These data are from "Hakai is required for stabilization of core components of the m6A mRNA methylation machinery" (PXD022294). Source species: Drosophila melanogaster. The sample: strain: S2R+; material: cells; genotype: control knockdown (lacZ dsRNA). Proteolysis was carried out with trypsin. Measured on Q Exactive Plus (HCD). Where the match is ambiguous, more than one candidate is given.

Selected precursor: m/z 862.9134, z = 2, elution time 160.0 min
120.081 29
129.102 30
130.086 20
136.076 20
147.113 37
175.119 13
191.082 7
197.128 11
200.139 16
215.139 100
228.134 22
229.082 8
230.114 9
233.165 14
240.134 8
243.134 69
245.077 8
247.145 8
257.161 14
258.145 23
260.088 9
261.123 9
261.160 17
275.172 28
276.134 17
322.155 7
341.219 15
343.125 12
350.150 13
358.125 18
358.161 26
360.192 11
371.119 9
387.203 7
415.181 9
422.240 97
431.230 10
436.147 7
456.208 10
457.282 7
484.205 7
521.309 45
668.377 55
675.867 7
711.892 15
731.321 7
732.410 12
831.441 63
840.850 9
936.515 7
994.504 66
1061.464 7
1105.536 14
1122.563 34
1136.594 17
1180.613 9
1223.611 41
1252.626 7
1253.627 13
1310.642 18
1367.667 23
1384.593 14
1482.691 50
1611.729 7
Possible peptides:
* LEDGSTQYYFVFQK: 0.99
PTMs: none; Precursor mass error: +1.7 ppm; Bonds covered: 13 of 13; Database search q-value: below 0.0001; Residues whose order the peaks leave open: none
Annotation:
120.081 29 immonium F
129.102 30 y1-H2O
130.086 20 y1-NH3
136.076 20 immonium Y
147.113 37 y1
175.119 13 none
191.082 7 none
197.128 11 none
200.139 16 none
215.139 100 a2
228.134 22 none
229.082 8 none
230.114 9 internal-TQ
233.165 14 none
240.134 8 none
243.134 69 b2
245.077 8 internal-ED
247.145 8 internal-FV
257.161 14 y2-H2O
258.145 23 y2-NH3
260.088 9 internal-DGS
261.123 9 none
261.160 17 none
275.172 28 y2
276.134 17 internal-FQ
322.155 7 none
341.219 15 none
343.125 12 none
350.150 13 none
358.125 18 none
358.161 26 b3
360.192 11 none
371.119 9 none
387.203 7 none
415.181 9 b4
422.240 97 y3
431.230 10 none
436.147 7 none
456.208 10 none
457.282 7 none
484.205 7 b5-H2O
521.309 45 y4
668.377 55 y5
675.867 7 none
711.892 15 none
731.321 7 b7
732.410 12 none
831.441 63 y6
840.850 9 none
936.515 7 none
994.504 66 y7
1061.464 7 none
1105.536 14 y8-NH3
1122.563 34 y8
1136.594 17 none
1180.613 9 none
1223.611 41 y9
1252.626 7 none
1253.627 13 none
1310.642 18 y10
1367.667 23 y11
1384.593 14 none
1482.691 50 y12
1611.729 7 y13